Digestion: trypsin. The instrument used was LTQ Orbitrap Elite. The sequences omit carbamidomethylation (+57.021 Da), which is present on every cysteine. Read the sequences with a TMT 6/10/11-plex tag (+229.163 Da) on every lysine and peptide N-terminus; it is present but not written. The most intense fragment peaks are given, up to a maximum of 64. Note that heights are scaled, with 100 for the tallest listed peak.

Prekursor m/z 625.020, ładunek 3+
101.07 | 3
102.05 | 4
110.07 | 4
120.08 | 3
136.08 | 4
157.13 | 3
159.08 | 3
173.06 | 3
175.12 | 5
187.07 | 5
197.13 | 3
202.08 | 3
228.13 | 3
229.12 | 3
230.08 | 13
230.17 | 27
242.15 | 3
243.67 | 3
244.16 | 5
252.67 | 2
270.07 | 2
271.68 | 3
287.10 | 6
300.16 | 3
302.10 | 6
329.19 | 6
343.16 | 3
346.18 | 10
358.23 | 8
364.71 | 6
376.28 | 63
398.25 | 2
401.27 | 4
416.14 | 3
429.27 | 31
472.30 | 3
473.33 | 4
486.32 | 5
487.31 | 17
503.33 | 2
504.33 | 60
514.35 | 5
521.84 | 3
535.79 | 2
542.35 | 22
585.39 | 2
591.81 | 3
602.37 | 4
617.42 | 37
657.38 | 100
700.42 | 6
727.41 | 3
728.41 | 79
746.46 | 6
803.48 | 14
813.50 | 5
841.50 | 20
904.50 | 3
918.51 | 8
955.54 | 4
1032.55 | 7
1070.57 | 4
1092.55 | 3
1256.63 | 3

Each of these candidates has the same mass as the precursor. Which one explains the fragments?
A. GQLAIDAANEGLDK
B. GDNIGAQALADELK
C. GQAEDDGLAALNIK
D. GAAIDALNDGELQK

The answer is D, GAAIDALNDGELQK.

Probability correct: 0.99
Annotation:
ion	m/z
y1	376.28
y2	504.33
y2^2	252.67
y3	617.42
y4	746.46
y5	803.48
y6	918.51
y7	1032.55
b2	358.23
b3	429.27
b4	542.35
b5	657.38
b6	728.41
b7	841.50
b8	955.54
b9	1070.57
b11	1256.63
y2-18	486.32
y2-17	487.31
y2-17^2	244.16
a3	401.27
a4	514.35
a6	700.42
a7	813.50
internal DA-28	159.08
internal DG	173.06
internal DA	187.07
internal ND-28	202.08
internal LN	228.13
internal ID	229.12
internal ND	230.08
internal LQ	242.15
internal NDG	287.10
internal AID	300.16
internal DGE	302.10
internal LND	343.16
internal NDGE	416.14
imm. Q	101.07
imm. E	102.05
whole tag	230.17